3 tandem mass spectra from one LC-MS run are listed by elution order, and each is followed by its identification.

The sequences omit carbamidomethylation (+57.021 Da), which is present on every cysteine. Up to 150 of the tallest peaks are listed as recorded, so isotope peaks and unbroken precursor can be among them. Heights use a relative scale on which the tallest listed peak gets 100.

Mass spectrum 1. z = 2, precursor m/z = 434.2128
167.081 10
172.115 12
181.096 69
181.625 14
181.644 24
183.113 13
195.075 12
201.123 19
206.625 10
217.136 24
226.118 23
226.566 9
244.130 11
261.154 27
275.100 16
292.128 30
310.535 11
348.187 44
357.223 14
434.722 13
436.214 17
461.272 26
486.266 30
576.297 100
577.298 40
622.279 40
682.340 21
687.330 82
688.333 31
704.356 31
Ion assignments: internal-LS-H2O (183.11), internal-LS (201.12), y2-NH3 (244.13), y2 (261.15), b2-NH3 (275.10), b2 (292.13), y3 (348.19), y4 (461.27), y5 (576.30), y5 13C (577.30), y6-NH3 (687.33), y6-NH3 13C (688.33), y6 (704.36)
Peptide matches:
* YQDLSNK: 99%

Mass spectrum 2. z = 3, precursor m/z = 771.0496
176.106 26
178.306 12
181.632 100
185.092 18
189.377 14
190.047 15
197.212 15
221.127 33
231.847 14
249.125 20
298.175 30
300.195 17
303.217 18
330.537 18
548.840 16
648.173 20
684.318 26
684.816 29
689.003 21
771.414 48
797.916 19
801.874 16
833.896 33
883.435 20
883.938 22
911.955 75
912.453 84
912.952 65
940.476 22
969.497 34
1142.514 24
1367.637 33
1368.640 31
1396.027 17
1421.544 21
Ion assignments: a2 (221.13), b2 (249.13), internal-PSI (298.18), y11(2+) (684.32), y11(2+) 13C (684.82), y14(2+) (833.90), y15(2+) (883.44), y15(2+) 13C (883.94), y9 (1142.51), y11 (1367.64), y11 13C (1368.64)
Peptide matches:
* FTPSIVIDAPQYYVDHFNGK: 90%

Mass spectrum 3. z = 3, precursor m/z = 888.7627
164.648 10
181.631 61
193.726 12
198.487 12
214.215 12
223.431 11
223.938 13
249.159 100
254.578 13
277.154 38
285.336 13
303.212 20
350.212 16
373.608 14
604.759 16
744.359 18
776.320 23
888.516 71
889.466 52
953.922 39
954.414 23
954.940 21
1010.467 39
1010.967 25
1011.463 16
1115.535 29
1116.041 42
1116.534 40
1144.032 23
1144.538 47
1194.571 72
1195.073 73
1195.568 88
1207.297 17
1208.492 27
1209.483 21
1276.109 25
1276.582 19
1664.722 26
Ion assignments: a2 (249.16), b2 (277.15), y2 (303.21), a3 (350.21), y10(2+) (604.76), y13(2+) (776.32), y16(2+) (953.92), y17(2+) (1010.47), y17(2+) 13C (1010.97), y17(2+) 13C2 (1011.46), y19(2+) (1115.54), y19(2+) 13C (1116.04), y19(2+) 13C2 (1116.53), y20(2+) (1144.03), y20(2+) 13C (1144.54), y21(2+) (1194.57), y21(2+) 13C (1195.07), y21(2+) 13C2 (1195.57), y10 (1208.49), y22(2+) (1276.11), y14 (1664.72)
Peptide matches:
* LYTGPLLEILDEVNCQDSDADRK: 90%

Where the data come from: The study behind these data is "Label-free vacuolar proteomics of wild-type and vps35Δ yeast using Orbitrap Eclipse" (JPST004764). The sample originates from Saccharomyces cerevisiae. Sample conditions: strain: BY4741; material: isolated vacuoles; genotype: wild type; time: stationary phase. The protease used was trypsin. The instrument in this experiment was Orbitrap Eclipse; ions were fragmented by HCD.